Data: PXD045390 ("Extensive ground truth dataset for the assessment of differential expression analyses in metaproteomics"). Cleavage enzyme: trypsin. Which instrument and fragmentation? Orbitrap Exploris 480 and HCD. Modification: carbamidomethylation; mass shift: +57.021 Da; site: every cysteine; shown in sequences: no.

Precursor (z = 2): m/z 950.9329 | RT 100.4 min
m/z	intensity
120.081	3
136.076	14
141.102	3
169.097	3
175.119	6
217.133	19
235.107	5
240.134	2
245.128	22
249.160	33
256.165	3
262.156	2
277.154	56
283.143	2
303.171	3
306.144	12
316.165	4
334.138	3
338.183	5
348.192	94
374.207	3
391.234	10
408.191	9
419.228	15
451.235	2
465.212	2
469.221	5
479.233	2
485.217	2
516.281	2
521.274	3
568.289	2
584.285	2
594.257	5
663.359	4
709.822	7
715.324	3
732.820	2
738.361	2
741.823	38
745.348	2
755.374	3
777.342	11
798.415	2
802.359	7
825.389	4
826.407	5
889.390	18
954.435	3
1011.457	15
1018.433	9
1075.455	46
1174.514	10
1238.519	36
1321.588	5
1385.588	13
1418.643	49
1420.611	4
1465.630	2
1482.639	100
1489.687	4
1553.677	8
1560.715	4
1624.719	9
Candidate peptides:
  LYAAPFYGESSM(+15.99)VMYR 55%
  LYAAPFYGESSMVM(+15.99)YR 40%
Neutral mass: 1899.851 Da
Peak labels under the best match: 175.119 y1+ | 338.183 y2+ | 469.221 y3+ | 568.289 y4+ | 715.324 y5+ | 802.359 y6+ | 889.390 y7+ | 1018.433 y8+ | 1075.455 y9+ | 1238.519 y10+ | 1385.588 y11+ | 1482.639 y12+ | 741.823 y12++ | 1553.677 y13+ | 777.342 y13++ | 1624.719 y14+ | 277.154 b2+ | 348.192 b3+ | 419.228 b4+ | 516.281 b5+ | 826.407 b7+ | 738.361 y6-CH4SO+ | 825.389 y7-CH4SO+ | 954.435 y8-CH4SO+ | 1011.457 y9-CH4SO+ | 1174.514 y10-CH4SO+ | 1321.588 y11-CH4SO+ | 1418.643 y12-CH4SO+ | 709.822 y12-CH4SO++ | 732.820 y12-H2O++ | 1489.687 y13-CH4SO+ | 1560.715 y14-CH4SO+ | 249.160 a2+ | 391.234 a4+ | 798.415 a7+ | 141.102 AP-CO internal | 169.097 AP internal | 217.133 PF-CO internal | 235.107 YA internal | 240.134 AAP internal | 245.128 PF internal | 306.144 YAA internal | 316.165 APF internal | 408.191 PFY internal | 465.212 PFYG internal | 594.257 PFYGE internal | 120.081 imm(F) | 136.076 imm(Y)